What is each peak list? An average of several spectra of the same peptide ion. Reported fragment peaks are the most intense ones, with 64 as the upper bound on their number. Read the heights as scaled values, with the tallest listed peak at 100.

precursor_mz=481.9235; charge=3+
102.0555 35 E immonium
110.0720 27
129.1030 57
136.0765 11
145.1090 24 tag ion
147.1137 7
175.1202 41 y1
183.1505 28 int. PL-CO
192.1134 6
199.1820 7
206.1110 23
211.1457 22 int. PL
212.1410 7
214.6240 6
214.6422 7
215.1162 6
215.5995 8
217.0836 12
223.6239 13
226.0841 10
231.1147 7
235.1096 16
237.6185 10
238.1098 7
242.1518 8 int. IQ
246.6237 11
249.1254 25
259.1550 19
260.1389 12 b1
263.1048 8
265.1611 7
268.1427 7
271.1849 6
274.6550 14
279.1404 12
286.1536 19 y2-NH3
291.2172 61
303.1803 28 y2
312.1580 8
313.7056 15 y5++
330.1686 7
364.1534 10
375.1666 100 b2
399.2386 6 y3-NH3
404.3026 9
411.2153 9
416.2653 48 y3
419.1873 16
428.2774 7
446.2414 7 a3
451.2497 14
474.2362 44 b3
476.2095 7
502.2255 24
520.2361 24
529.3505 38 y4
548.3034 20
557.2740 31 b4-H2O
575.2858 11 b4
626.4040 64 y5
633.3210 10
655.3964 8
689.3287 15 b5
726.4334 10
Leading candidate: (+144.10)-DDVTNEPLIQR 0.99
Chemical formula: C58[13C]3H102N17[15N]O22
Calculated monoisotopic mass: 1442.7487 Da
Protein: Adenylate kinase 1 (AK1, Q8IJV6)
Taxon: Plasmodium falciparum
Residues whose order the peaks leave open: none

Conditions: Organism: Plasmodium falciparum. The data were collected using HCD fragmentation.